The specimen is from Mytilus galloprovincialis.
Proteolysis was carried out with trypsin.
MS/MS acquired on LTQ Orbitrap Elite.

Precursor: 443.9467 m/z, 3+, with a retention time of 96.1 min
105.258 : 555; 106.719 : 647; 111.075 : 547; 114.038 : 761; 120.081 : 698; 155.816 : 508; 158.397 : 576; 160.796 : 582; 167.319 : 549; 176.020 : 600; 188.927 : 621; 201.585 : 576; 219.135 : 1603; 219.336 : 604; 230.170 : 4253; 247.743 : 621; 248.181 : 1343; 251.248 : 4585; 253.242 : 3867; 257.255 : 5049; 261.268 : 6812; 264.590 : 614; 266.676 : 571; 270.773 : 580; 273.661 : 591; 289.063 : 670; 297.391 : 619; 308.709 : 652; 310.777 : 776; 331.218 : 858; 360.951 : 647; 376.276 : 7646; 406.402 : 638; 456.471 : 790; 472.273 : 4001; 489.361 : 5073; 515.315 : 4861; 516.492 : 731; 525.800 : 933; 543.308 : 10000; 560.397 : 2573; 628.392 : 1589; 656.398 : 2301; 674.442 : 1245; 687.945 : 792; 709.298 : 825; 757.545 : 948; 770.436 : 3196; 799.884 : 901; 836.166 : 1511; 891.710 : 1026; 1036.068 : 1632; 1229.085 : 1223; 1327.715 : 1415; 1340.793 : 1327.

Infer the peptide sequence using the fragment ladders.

A precursor at m/z 443.9467 with charge 3+ means a neutral mass of 1328.818 Da.

y ladder, starting at 19.018 for water plus a proton, read from the C-terminus:
y1 376.276: +357.258 = K(+229.16)
y2 489.361: +113.085 = L/I
y3 560.397: +71.036 = A
y4 674.442: +114.045 = N
MH+ - last y ion: 655.38 = unidentified residues

The b ions, taken from the N-terminus, build up from a proton (1.007):
b? 472.273: +471.266 = a mass that would fit N + Q, after taking off the terminal +229.16
b? 543.308: +71.035 = A
b? 656.398: +113.090 = L/I
b? 770.436: +114.038 = N
MH+ less water exceeds the last b ion by 541.38, corresponding to unidentified residues

The steps fix [gap 471.266]ALNALK[+229.1629], where a mass stands for residues that they leave open. L is written for L/I.

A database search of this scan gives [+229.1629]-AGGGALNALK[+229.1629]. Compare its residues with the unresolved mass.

471.266 Da is [+229.1629]-AGGG, whose residues add up to 471.264.
The whole peptide comes to 1328.818 Da, against 1328.818 measured.

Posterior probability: 0.99
Ion assignments: 376.276 (y1), 489.361 (y2), 560.397 (y3), 674.442 (y4), 515.315 (y9(2+)), 472.273 (b4), 543.308 (b5), 656.398 (b6), 770.436 (b7), 230.170 (whole tag)